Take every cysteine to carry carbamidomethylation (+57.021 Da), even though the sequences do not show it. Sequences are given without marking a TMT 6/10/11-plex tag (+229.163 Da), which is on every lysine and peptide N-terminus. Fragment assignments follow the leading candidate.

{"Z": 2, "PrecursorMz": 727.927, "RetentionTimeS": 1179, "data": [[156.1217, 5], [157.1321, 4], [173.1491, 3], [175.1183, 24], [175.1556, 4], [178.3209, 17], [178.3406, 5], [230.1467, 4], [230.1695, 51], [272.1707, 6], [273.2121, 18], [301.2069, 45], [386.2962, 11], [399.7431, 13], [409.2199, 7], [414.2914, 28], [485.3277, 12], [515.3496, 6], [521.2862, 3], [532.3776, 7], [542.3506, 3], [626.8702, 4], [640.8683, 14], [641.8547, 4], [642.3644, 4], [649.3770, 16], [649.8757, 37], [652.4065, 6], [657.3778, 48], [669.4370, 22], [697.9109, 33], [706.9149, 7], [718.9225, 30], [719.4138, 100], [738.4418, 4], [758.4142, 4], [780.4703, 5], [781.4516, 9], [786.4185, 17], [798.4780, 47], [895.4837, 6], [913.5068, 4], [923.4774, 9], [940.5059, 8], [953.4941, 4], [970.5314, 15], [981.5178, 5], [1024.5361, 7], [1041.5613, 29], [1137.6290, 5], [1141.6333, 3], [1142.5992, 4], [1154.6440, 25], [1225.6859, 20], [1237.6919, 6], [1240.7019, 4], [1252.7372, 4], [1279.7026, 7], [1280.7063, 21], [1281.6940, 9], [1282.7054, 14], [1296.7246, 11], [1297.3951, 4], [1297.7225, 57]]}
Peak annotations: 175.1183 = y(1) +R; 532.3776 = y(2) +K; 669.4370 = y(3) +H; 798.4780 = y(4) +E; 399.7431 = y(4)²⁺; 913.5068 = y(5) +D; 970.5314 = y(6) +G; 1041.5613 = y(7) +A; 521.2862 = y(7)²⁺; 1154.6440 = y(8) +I; 301.2069 = b(1) +A; 414.2914 = b(2) +I; 485.3277 = b(3) +A; 542.3506 = b(4) +G; 657.3778 = b(5) +D; 786.4185 = b(6) +E; 923.4774 = b(7) +H; 640.8683 = b(8)²⁺ +K; 515.3496 = y(2)-NH3; 652.4065 = y(3)-NH3; 780.4703 = y(4)-H2O; 781.4516 = y(4)-NH3; 953.4941 = y(6)-NH3; 1024.5361 = y(7)-NH3; 1137.6290 = y(8)-NH3; 273.2121 = a(1); 386.2962 = a(2); 895.4837 = a(7); 718.9225 = precursor-H2O²⁺; 719.4138 = precursor-NH3²⁺; 230.1695 = tag ion
Hits:
#1 AIAGDEHKR [0.99]
PTMs: only the fixed ones
Calculated mass: 1453.8407 Da
Backbone bonds with an ion: 8 of 8
Source protein: Serine/threonine-protein phosphatase 5 (PPP5C, P53041)
Residues: 151-159
Species: Homo sapiens
Order not shown by the fragments: none

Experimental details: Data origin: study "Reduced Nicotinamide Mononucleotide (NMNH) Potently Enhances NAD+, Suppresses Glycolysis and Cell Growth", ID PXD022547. Sample species: Homo sapiens. Experimental condition: material: cultured cells. Protein cleavage by trypsin. Measured on Orbitrap Fusion Lumos (HCD).